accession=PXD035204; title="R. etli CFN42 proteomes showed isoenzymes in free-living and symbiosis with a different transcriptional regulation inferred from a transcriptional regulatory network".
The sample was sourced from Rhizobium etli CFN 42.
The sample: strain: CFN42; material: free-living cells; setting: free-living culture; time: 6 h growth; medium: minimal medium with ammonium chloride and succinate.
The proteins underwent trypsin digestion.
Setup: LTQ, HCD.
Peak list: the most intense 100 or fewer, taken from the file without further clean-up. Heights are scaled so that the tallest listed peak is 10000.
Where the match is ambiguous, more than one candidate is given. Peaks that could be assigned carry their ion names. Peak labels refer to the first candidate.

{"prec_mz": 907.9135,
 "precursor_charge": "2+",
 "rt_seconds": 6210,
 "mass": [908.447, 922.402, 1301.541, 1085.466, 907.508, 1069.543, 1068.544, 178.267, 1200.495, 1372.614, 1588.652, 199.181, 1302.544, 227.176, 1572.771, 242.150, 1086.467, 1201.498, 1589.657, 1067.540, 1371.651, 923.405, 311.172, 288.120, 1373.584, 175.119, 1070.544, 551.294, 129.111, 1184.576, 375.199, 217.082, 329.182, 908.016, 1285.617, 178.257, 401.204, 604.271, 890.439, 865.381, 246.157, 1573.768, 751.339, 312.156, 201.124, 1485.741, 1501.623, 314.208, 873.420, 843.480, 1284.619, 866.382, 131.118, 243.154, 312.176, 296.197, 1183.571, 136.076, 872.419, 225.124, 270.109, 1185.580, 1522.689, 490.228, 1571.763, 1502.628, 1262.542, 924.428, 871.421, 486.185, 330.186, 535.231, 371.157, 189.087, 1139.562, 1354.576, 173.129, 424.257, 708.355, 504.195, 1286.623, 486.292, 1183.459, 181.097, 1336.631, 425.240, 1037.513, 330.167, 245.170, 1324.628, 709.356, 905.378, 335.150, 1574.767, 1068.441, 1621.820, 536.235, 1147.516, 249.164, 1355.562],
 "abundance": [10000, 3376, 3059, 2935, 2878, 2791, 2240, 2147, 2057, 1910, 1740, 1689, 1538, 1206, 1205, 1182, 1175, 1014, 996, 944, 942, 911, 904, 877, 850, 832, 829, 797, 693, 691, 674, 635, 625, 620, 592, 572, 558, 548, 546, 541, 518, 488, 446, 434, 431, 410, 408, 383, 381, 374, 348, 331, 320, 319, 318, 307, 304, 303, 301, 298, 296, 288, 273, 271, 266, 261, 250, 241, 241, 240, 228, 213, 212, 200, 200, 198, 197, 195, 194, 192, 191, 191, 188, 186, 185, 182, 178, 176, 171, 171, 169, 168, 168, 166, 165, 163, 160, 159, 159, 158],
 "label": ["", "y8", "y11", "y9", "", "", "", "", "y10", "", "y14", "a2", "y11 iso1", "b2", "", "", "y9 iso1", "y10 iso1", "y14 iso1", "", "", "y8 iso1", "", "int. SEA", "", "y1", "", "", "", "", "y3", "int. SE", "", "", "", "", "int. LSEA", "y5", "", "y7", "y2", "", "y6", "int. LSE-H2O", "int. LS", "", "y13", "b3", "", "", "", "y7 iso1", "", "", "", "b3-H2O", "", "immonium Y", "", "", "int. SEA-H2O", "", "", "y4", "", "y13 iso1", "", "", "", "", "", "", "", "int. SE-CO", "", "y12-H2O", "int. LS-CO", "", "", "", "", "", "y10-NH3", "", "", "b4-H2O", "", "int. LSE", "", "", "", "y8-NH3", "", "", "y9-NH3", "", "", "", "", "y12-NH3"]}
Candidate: ILSEATDYGNFNDEAR (very high)
Elemental formula: C77H115N21O30
Calculated mass: 1813.8119 Da
Precursor mass error: +0.3 ppm
Explained intensity: 43%
Backbone bonds with an ion: 13 of 15
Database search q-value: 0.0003